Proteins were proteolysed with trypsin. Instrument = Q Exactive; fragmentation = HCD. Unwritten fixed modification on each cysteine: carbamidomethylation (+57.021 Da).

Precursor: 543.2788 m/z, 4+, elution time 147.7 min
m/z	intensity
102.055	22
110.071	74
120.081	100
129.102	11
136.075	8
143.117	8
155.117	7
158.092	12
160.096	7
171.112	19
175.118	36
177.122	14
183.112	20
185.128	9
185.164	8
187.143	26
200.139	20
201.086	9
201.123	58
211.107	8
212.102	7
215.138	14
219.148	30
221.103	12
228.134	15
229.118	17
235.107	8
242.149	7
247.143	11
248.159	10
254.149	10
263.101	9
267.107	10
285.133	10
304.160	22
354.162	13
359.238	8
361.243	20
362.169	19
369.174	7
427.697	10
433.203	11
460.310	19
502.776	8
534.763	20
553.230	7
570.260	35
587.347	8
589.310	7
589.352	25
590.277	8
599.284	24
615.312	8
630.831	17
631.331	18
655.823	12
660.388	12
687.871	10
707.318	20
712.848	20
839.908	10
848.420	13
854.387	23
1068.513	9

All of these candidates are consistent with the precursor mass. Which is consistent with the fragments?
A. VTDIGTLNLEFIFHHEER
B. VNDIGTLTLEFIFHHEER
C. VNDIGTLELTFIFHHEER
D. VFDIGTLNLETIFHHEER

Option D, VFDIGTLNLETIFHHEER.

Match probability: 0.99
Fragment matches: [(102.055, "imm(E)"), (110.071, "imm(H)"), (120.081, "imm(F)"), (143.117, "int. IG-28"), (158.092, "y1-17"), (171.112, "int. IG"), (175.118, "y1"), (187.143, "int. TL-28"), (200.139, "int. LN-28"), (201.123, "int. DI-28"), (215.138, "int. TL"), (219.148, "a2"), (228.134, "int. LN"), (229.118, "int. DI"), (235.107, "int. FD-28"), (247.143, "b2"), (263.101, "int. FD"), (267.107, "int. HE"), (285.133, "int. FH"), (304.160, "y2"), (354.162, "y5^2+"), (362.169, "b3"), (427.697, "y6^2+"), (433.203, "y3"), (534.763, "y8^2+"), (553.230, "y4-17"), (570.260, "y4"), (590.277, "y9-18^2+"), (599.284, "y9^2+"), (615.312, "b6-18"), (655.823, "y10^2+"), (707.318, "y5"), (712.848, "y11^2+"), (839.908, "y14-17^2+"), (848.420, "y14^2+"), (854.387, "y6"), (1068.513, "y8")]